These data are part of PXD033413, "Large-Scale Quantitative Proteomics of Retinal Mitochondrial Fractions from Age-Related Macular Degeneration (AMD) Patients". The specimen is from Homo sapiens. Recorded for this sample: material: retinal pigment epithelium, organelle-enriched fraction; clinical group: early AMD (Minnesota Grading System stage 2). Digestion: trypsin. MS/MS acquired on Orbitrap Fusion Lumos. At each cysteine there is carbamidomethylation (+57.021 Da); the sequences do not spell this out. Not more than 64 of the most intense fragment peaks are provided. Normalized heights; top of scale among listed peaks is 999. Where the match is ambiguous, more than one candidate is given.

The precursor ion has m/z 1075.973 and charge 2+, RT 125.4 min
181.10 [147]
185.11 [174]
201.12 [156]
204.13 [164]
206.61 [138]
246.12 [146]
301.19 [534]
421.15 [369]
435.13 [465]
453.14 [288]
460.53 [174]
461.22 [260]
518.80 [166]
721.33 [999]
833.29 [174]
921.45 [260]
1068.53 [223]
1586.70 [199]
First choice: EYCISSDDLFSLPYCPGK, 90%
PTMs: only the fixed ones | Monoisotopic mass: 2149.9336 Da | Intensity explained: 74% | Cleavages seen: 7 of 17 | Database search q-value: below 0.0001 | Protein's organism: Homo sapiens | Observed mass: 2149.931 Da | Order taken from the database: E1-C3, I4-L9, S11-L12, P13-Y14, G17-K18
What each peak is:
204.13: y2
301.19: y3
461.22: y4
721.33: y6
921.45: y8
1068.53: y9
453.14: b3
435.13: b3-18
201.12: int. IS
421.15: int. PYC